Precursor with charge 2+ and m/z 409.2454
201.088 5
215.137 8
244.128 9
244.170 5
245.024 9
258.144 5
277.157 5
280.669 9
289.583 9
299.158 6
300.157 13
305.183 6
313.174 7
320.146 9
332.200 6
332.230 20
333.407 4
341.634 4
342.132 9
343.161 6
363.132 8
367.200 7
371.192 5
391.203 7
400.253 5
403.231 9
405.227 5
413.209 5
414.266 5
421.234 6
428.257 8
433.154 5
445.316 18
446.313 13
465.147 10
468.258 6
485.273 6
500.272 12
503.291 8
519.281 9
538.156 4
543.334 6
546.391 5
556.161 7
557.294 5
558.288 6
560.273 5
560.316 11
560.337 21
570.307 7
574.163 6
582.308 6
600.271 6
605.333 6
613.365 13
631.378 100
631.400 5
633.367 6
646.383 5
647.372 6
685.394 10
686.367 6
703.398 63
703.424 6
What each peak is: 631.378 y6, 560.337 y5, 332.230 y3, 445.316 y4, 613.365 y6-H2O, 300.157 internal ADL, 280.669 y5++, 258.144 b3
Likeliest peptide: SVADLKGK [0.90]
Mods: none; Share of listed intensity explained: 32%; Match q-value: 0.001; From protein: 31 kDa immunogenic protein (bcsP31, P0A3T3); Location: 141-148; Order not fixed by the main ion series: S1-V2, K6-K8

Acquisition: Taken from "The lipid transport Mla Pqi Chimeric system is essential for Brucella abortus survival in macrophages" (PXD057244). Taxon: Brucella abortus. Cells lysed with DDM buffer and sonicated; avidin blocking; MpcA-StrepTag affinity purification on MagStrep XT beads; FASP tryptic digestion; LC-MS/MS on a timsTOF Pro. Sample details: material: cell lysate; extract: Strep-tag affinity pull-down of MpcA (MagStrep XT beads). Protease for the digest: trypsin. Spectrometer: timsTOF Pro.